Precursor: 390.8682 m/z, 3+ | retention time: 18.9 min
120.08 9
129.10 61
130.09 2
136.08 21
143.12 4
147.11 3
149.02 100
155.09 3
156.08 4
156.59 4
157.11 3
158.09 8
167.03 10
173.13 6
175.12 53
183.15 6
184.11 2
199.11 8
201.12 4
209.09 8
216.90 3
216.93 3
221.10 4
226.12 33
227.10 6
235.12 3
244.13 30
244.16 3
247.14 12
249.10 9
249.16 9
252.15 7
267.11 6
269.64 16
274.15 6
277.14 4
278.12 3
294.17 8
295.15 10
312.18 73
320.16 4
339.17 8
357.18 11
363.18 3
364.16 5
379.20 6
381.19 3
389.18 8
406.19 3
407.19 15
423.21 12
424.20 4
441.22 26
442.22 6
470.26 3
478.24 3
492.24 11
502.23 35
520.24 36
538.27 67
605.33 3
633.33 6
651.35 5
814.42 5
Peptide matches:
1) [Acetyl]-ADKYIPEHR | 99%
Mods: acetylation on the N-terminus
Calculated monoisotopic mass: 1169.5829 Da
Matched intensity: 55%
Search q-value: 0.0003
Residues the ladder does not order: A1-K3
Peaks accounted for:
120.08 9 ?
129.10 61 ?
130.09 2 ?
136.08 21 immonium Y
143.12 4 ?
147.11 3 ?
149.02 100 ?
155.09 3 ?
156.08 4 ?
156.59 4 y2^2
157.11 3 y1-18
158.09 8 y1-17
167.03 10 ?
173.13 6 ?
175.12 53 y1
183.15 6 ?
184.11 2 ?
199.11 8 ?
201.12 4 ?
209.09 8 ?
216.90 3 ?
216.93 3 ?
221.10 4 ?
226.12 33 ?
227.10 6 ?
235.12 3 ?
244.13 30 int. DK
244.16 3 ?
247.14 12 ?
249.10 9 int. EH-18
249.16 9 ?
252.15 7 ?
267.11 6 int. EH
269.64 16 y4^2
274.15 6 ?
277.14 4 ?
278.12 3 ?
294.17 8 y2-18
295.15 10 y2-17
312.18 73 y2
320.16 4 ?
339.17 8 b3-18
357.18 11 b3
363.18 3 ?
364.16 5 int. PEH
379.20 6 ?
381.19 3 ?
389.18 8 ?
406.19 3 ?
407.19 15 int. DKY
423.21 12 y3-18
424.20 4 ?
441.22 26 y3
442.22 6 ?
470.26 3 ?
478.24 3 ?
492.24 11 ?
502.23 35 b4-18
520.24 36 b4
538.27 67 y4
605.33 3 a5
633.33 6 b5
651.35 5 y5
814.42 5 y6

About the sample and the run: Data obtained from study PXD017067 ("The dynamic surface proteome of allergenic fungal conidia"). Conditions of this sample: organism: Alternaria alternata; material: resting conidia. The protease used was trypsin. The mass spectrometer was Q Exactive.